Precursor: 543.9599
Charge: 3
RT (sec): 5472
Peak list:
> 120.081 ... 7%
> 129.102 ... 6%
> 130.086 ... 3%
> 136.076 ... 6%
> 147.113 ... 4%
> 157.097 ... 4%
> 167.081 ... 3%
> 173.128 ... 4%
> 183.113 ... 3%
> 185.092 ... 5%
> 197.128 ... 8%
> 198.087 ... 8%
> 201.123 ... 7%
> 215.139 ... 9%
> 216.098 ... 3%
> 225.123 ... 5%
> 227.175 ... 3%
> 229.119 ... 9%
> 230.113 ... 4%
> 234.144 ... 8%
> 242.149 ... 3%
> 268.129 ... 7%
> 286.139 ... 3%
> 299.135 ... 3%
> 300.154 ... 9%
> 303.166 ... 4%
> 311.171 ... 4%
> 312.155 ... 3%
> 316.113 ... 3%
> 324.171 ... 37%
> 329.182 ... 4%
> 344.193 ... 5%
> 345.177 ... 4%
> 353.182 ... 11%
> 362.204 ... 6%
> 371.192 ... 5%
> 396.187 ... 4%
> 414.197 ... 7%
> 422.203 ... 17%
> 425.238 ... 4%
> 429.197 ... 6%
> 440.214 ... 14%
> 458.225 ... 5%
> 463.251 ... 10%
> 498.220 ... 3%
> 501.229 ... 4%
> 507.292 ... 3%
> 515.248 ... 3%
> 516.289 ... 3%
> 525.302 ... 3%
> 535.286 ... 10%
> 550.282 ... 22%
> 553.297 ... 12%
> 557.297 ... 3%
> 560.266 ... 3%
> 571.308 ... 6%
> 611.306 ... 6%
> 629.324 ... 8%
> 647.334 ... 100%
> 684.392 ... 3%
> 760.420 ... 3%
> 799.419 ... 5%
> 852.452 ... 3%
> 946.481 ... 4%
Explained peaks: 147.113 = y1+, 234.144 = y2+, 362.204 = y3+, 463.251 = y4+, 550.282 = y5+, 647.334 = y6+, 324.171 = y6++, 760.420 = y7+, 946.481 = y9+, 371.192 = b3+, 458.225 = b4+, 571.308 = b5+, 684.392 = b6+, 799.419 = b7+, 129.102 = y1-H2O+, 130.086 = y1-NH3+, 344.193 = y3-H2O+, 345.177 = y3-NH3+, 629.324 = y6-H2O+, 225.123 = b2-H2O+, 353.182 = b3-H2O+, 440.214 = b4-H2O+, 553.297 = b5-H2O+, 852.452 = b8-H2O+, 215.139 = a2+, 157.097 = PS-CO internal, 167.081 = PS-H2O internal, 173.128 = SI-CO internal, 183.113 = SI-H2O internal, 185.092 = PS internal, 198.087 = QS-H2O internal, 201.123 = SI internal, 216.098 = QS internal, 227.175 = II internal, 229.119 = ID internal, 230.113 = TQ internal, 242.149 = LQ internal, 268.129 = PST-H2O internal, 286.139 = PST internal, 300.154 = IDA internal, 311.171 = LQS-H2O internal, 329.182 = LQS internal, 414.197 = PSTQ internal, 501.229 = PSTQS internal
Assignment: ELQSIIDALPSTQSK
Chance of being right: 99%
Modifications: none; Theoretical neutral mass: 1628.8621 Da; Precursor error: -2.6 ppm; Bonds covered: 12 of 14; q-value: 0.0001

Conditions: The analysed material came from Marchantia polymorpha. Peptides were generated by digestion with trypsin. Run on Orbitrap Exploris 480, fragmented with HCD.